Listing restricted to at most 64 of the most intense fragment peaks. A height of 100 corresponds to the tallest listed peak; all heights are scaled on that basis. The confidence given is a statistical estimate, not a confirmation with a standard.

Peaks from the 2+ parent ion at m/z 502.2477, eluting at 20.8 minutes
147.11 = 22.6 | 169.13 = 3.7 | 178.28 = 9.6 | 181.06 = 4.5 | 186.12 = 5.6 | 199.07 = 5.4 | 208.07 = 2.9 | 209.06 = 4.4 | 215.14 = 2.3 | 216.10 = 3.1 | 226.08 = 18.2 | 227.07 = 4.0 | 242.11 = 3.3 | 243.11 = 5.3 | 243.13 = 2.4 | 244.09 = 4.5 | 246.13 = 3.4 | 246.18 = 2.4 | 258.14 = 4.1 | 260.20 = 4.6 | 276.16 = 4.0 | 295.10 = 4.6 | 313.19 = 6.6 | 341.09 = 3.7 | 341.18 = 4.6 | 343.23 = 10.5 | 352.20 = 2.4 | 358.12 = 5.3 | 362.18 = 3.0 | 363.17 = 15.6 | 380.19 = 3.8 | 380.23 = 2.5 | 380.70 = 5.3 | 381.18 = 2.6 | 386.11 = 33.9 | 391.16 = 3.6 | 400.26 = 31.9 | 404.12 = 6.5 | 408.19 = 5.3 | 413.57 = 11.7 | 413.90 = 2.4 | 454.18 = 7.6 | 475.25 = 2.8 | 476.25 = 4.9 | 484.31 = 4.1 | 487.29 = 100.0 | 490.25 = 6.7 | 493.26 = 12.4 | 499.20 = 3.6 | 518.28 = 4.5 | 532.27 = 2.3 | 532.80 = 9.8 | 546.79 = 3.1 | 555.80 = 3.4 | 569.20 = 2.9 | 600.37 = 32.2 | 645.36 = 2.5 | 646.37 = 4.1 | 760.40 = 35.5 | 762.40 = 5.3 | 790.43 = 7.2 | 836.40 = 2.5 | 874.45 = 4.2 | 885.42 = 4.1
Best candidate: ENC(cam)ISGPVK, probability 99%
PTMs: carbamidomethylation on C3; Elemental formula: C41H70N12O15S; Monoisotopic mass: 1002.4804 Da; Matched intensity: 60%; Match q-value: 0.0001; From protein: Aurora kinase A (AURKA, O14965); Organism: Homo sapiens; Stretches of unproven order: none
Matched peaks: y(1)+ at 147.11; a(2)+ at 216.10; b(2)-H2O+ at 226.08; b(2)-NH3+ at 227.07; int(SGP) at 242.11; b(2)+ at 244.09; y(2)+ at 246.18; int(ISG) at 258.14; int(SGPV) at 341.18; y(3)+ at 343.23; y(7)++ at 380.70; b(3)-H2O+ at 386.11; y(4)+ at 400.26; b(3)+ at 404.12; y(5)+ at 487.29; b(4)-H2O+ at 499.20; y(6)+ at 600.37; y(7)+ at 760.40; y(8)+ at 874.45

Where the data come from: Species in the dataset: Homo sapiens and Mus musculus. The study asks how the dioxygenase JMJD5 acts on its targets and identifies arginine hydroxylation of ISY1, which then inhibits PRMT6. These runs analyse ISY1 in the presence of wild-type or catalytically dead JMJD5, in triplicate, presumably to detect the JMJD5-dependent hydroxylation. The proteins underwent trypsin digestion. These are HCD spectra acquired on Orbitrap Fusion Lumos.